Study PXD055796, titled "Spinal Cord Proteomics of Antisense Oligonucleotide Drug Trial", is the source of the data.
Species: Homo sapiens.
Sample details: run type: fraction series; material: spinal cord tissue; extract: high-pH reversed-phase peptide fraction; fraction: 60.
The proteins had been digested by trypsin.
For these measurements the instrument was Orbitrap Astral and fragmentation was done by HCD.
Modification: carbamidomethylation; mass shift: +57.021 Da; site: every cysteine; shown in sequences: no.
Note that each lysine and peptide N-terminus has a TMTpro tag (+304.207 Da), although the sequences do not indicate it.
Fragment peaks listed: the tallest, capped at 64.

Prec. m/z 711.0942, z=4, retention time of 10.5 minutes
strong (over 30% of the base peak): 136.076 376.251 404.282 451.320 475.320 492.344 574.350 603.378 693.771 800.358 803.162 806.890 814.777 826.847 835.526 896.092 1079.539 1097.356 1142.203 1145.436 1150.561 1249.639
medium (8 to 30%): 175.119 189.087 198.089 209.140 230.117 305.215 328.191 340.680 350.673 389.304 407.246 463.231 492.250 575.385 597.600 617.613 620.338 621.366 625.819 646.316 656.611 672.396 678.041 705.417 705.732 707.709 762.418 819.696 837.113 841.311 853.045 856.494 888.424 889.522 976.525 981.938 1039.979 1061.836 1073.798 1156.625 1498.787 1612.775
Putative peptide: AVQCTSDYPEHVCEVLLTMER
Certainty: 99%
Modifications: only the fixed ones
Elemental formula: C114[13C]7H194N30[15N]2O40S3
Bonds covered: 9 of 20
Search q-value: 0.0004
Protein: Spliceosome associated factor 3, U4/U6 recycling protein (SART3, Q15020)
Protein's organism: Homo sapiens
Residues the ladder does not order: T5-D7, P9-V12, C13-V15, L16-E20
Peak labels: b2 = 475.32, y13^2+ = 806.89, y9 = 1150.56, b1 = 376.25, imm(Y) = 136.08, b3 = 603.38, y6 = 762.42, y14^2+ = 888.42, y13 = 1612.78, y1 = 175.12, y17^2+ = 1039.98, int(PEHV) = 463.23, a3 = 575.39, tag ion = 305.22, b14-H2O^2+ = 981.94